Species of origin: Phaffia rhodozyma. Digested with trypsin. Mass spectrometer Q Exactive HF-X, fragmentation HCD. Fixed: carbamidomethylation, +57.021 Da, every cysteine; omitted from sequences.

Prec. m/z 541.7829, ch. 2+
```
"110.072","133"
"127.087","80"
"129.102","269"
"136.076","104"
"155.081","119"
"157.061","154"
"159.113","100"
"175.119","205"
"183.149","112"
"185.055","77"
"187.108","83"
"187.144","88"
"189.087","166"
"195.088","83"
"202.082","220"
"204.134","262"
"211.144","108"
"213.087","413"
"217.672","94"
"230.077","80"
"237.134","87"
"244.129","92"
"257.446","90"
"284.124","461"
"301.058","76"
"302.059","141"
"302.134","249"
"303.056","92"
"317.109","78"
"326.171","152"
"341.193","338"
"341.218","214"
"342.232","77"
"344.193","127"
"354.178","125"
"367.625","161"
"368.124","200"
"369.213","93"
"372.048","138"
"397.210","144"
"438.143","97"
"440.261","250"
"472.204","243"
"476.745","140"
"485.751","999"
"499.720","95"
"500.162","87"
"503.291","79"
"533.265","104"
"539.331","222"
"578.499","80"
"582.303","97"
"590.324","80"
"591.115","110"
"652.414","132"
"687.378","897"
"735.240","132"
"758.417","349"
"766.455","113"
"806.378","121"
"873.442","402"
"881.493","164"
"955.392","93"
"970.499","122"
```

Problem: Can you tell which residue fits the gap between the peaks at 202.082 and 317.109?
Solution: The spacing comes out at 115.027. That corresponds to aspartate (D), residue mass 115.027.

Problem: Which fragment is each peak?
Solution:
* 204.134 = y2 +GK
* 341.193 = y3 +H
* 440.261 = y4 +V
* 539.331 = y5 +V
* 652.414 = y6 +L
* 766.455 = y7 +N
* 202.082 = b2 +SN
* 317.109 = b3 +D
* 129.102 = y1-H2O
* 187.108 = y2-NH3
* 185.055 = b2-NH3
* 533.265 = parent-NH3(2+)
* 110.072 = immonium H

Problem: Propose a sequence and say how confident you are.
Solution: SNDNLVVHGK
Probability correct: 99%